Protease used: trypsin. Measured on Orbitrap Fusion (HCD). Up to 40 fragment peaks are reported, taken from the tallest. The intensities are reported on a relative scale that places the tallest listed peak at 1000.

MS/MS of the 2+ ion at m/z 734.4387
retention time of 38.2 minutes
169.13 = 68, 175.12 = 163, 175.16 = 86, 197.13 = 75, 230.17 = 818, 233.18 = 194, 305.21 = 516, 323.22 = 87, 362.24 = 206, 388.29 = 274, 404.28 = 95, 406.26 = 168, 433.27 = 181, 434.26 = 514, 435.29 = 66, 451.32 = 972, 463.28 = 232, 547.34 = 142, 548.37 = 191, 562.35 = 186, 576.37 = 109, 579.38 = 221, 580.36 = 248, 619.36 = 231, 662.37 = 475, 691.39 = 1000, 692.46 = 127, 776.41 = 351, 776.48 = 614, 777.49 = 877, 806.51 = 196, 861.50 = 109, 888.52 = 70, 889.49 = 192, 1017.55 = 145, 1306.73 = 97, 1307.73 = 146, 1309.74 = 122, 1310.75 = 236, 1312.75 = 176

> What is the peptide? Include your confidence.
[TMTpro]-ELDNLQK[TMTpro]
Posterior probability: 99%

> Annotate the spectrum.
{"305.21": "intact tag", "406.26": "a1", "434.26": "b1", "451.32": "y1", "547.34": "b2", "562.35": "y2-NH3", "579.38": "y2", "662.37": "b3", "692.46": "y3", "776.41": "b4", "806.51": "y4", "861.50": "a5", "889.49": "b5", "1017.55": "b6"}

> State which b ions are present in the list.
b1, b2, b3, b4, b5 and b6.

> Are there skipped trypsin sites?
Missed sites: 0.